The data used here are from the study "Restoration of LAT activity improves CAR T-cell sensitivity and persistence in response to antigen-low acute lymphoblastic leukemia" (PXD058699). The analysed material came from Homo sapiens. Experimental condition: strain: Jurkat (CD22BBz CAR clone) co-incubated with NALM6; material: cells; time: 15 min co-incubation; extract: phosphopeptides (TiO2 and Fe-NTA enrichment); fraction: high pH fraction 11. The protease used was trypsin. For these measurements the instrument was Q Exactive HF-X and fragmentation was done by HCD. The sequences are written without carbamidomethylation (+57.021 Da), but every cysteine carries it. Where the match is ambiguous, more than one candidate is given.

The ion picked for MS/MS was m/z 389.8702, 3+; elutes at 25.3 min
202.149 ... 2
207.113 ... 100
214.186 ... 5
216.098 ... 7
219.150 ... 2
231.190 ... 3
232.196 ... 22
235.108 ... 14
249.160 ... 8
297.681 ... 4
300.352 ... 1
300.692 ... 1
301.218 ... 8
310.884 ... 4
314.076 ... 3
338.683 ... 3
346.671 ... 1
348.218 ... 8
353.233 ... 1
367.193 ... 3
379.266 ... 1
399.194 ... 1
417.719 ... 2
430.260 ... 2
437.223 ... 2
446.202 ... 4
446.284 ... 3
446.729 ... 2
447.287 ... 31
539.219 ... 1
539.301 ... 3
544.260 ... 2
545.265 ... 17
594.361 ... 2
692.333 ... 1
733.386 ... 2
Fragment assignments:
353.233,y3 +TTK[+4.0251]
539.301,y5 +AD
338.683,y6++ +H
733.386,y7 +G
367.193,y7++
417.719,y8++ +T
437.223,y9-H2O++
249.160,a2
First choice: YIGTGHADTTK[+4.0251], favoured, 80%
Neutral mass: 1166.589 Da